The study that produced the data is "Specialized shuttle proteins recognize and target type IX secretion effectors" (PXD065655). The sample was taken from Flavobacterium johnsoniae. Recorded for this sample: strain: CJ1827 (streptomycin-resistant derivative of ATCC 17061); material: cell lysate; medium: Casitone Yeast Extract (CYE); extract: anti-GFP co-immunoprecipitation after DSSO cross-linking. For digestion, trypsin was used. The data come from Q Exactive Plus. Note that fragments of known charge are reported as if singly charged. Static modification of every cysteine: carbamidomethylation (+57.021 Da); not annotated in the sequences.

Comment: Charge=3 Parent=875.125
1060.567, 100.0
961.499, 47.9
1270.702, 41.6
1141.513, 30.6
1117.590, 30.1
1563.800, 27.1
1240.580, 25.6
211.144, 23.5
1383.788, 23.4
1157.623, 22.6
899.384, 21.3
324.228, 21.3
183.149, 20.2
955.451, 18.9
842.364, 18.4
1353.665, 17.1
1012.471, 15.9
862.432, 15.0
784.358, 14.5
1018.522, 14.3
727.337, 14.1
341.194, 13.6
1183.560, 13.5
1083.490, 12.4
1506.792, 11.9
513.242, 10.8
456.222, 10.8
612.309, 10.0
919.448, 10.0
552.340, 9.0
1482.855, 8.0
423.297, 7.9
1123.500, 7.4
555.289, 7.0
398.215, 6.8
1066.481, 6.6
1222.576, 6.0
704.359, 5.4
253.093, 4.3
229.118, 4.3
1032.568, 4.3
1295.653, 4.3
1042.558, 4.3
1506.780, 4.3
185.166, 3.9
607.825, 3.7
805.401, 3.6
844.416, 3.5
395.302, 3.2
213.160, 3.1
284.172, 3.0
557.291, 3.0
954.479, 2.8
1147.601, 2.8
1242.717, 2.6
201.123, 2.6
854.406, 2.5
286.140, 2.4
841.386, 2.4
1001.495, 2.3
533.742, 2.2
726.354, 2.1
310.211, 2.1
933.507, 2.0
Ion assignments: no ion series assigned
Leading candidate: not identified
Observed mass: 2622.353 Da